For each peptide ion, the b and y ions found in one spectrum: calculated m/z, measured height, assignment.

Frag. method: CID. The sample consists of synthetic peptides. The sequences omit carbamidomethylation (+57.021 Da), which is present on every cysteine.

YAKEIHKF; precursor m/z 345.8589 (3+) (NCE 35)
166.086(11) = y1
216.124(4) = y3²⁺
235.108(10) = b2
272.666(100) = y4²⁺
294.181(5) = y2
303.168(1) = b5²⁺
337.187(15) = y5²⁺
363.203(10) = b3
371.698(4) = b6²⁺
401.235(40) = y6²⁺
431.240(18) = y3
435.745(32) = b7²⁺
436.753(91) = y7²⁺
492.245(32) = b4
544.324(2) = y4
673.367(4) = y5

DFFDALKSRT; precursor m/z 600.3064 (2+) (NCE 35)
263.103(19) = b2
276.167(4) = y2
302.692(2) = y5²⁺
338.211(10) = y6²⁺
363.199(29) = y3
395.725(14) = y7²⁺
410.171(11) = b3
419.211(2) = b7²⁺
469.259(73) = y8²⁺
491.294(48) = y4
525.198(12) = b4
540.777(40) = b9²⁺
542.793(100) = y9²⁺
604.378(11) = y5
675.415(41) = y6
709.319(11) = b6
790.442(47) = y7
924.446(2) = b8
937.510(23) = y8

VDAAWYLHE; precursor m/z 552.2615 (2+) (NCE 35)
215.103(19) = b2
285.119(15) = y2
286.140(18) = b3
357.177(16) = b4
398.203(13) = y3
409.695(3) = y6²⁺
445.214(10) = y7²⁺
478.735(20) = b8²⁺
502.727(11) = y8²⁺
543.256(100) = b5
561.267(45) = y4
706.320(8) = b6
747.346(71) = y5
818.383(22) = y6
819.404(20) = b7
889.420(45) = y7
956.462(5) = b8
1004.447(6) = y8